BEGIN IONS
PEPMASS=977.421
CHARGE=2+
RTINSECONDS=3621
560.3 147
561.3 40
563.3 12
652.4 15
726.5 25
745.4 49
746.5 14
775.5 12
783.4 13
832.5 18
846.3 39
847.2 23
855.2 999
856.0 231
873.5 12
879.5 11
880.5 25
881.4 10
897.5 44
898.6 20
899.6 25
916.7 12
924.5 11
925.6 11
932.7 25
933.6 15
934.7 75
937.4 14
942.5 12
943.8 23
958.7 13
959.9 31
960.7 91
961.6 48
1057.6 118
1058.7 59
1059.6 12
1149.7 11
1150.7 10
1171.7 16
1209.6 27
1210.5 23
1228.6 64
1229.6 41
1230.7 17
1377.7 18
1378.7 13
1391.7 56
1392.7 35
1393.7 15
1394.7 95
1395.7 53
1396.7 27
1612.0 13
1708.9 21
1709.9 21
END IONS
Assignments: 560.3 -> y4 | 745.4 -> y6 +GQ | 873.5 -> y7 +Q | 960.7 -> y8 +S | 1057.6 -> y9 +P | 1228.6 -> y11 +GN | 1391.7 -> y12 +Y | 1708.9 -> y15 +PGY | 855.2 -> y15 2+ | 726.5 -> b6 | 897.5 -> b8 +GN | 1209.6 -> b11 +PSQ | 1394.7 -> b13 +GQ | 879.5 -> b8-H2O | 880.5 -> b8-NH3 | 561.3 -> y4 13C | 746.5 -> y6 13C | 881.4 -> b8-NH3 13C | 898.6 -> b8 13C | 961.6 -> y8 13C | 1058.7 -> y9 13C | 1210.5 -> b11 13C | 1229.6 -> y11 13C | 1392.7 -> y12 13C | 1395.7 -> b13 13C | 1709.9 -> y15 13C
Assignment: C(+71.04)APGYYGNPSQGQPC(+57.02)QR
Estimated probability: 0.70
Alternative assignments: -

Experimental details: Sample origin: Homo sapiens. Conditions of this sample: material: carotid atherosclerotic plaque tissue; clinical group: carotid atherosclerosis; method: SDS-PAGE in-gel tryptic digest, label-free LC-MS/MS; fraction: gel band 3. Peptides were generated by digestion with trypsin. For these spectra the fragmentation method was CID. The fragment scans are low resolution (about ±0.5 m/z).